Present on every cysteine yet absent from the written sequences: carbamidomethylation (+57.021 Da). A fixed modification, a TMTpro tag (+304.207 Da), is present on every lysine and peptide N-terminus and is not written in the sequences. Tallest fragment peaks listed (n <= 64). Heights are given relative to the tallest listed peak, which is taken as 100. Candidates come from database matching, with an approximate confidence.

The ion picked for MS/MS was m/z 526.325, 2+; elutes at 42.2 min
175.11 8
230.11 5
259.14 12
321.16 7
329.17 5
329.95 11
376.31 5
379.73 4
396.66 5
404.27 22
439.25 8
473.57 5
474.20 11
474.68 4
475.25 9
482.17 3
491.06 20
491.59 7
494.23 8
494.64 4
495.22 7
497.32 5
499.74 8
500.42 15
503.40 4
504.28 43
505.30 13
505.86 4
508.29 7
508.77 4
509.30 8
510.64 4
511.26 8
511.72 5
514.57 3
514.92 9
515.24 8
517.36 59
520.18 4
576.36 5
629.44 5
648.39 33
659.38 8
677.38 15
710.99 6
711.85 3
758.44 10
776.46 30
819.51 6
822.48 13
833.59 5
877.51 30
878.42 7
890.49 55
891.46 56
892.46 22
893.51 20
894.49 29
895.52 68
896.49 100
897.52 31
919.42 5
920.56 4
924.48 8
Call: VATTVTR - 99%
Chemical formula: C39[13C]7H83N11[15N]2O14; Calculated mass: 1050.6358 Da; Matched intensity: 27%; Cleavages seen: 6 of 6; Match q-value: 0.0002; Organism: Streptomyces formicae; Precursor neutral mass: 1050.635 Da
Interpreted peaks:
175.11  y1
259.14  y2-NH3
376.31  a1
404.27  b1
475.25  b2
517.36  parent-H2O^2
576.36  b3
648.39  y6
659.38  b4-H2O
677.38  b4
758.44  b5-H2O
776.46  b5
877.51  b6
878.42  b6+i

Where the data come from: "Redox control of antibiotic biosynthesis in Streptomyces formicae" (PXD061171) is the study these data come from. The biological source of the sample is Streptomyces formicae. Conditions of this sample: material: whole-cell biomass; medium: SFM agar; time: 5 days growth. The peptides result from digestion with trypsin. Spectra from Orbitrap Eclipse, fragmentation method CID. Expect fragment mass errors of up to 0.5 m/z.